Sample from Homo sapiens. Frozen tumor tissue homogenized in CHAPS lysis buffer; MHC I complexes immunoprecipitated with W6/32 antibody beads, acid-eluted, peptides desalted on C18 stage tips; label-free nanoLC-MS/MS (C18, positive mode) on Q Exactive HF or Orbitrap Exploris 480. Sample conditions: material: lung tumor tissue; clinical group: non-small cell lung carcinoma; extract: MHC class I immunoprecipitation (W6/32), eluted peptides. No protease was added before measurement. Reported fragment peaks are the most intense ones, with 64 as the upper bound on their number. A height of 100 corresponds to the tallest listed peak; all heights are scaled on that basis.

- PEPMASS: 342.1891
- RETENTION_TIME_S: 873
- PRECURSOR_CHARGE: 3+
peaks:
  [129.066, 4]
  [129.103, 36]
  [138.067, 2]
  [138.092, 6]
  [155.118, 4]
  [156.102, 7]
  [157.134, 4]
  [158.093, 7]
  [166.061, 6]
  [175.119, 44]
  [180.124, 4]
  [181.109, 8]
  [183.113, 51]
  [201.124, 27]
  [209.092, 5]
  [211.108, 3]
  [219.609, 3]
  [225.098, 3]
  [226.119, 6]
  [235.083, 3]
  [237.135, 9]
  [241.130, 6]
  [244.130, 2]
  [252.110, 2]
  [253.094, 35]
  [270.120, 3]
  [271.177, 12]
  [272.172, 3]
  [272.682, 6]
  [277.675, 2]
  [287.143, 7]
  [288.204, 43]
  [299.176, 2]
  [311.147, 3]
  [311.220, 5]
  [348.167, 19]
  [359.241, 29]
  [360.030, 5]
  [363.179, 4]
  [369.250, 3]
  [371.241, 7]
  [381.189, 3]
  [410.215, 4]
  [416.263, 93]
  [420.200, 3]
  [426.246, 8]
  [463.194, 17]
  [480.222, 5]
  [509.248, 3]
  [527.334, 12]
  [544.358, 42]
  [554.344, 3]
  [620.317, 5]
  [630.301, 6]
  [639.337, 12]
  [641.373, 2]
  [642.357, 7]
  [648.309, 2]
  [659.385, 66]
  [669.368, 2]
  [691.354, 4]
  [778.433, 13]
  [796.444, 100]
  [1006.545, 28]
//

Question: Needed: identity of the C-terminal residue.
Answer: Residue: arginine (R).

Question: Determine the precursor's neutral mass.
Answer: The calculation (m/z − 1.00728) × 3 returns 1023.545 Da.

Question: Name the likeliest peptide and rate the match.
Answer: EVHDKGALR (0.99)

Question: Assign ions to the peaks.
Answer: 175.119 is y1, 288.204 is y2, 359.241 is y3, 180.124 is y3++, 416.263 is y4, 544.358 is y5, 272.682 is y5++, 659.385 is y6, 796.444 is y7, 299.176 is y8+++, 158.093 is y1-NH3, 271.177 is y2-NH3, 527.334 is y5-NH3, 641.373 is y6-H2O, 642.357 is y6-NH3, 778.433 is y7-H2O, 211.108 is b2-H2O, 348.167 is b3-H2O, 463.194 is b4-H2O, 648.309 is b6-H2O, 201.124 is a2, 129.066 is int. GA, 225.098 is int. HD-CO, 237.135 is int. VH, 244.130 is int. DK, 253.094 is int. HD, 381.189 is int. HDK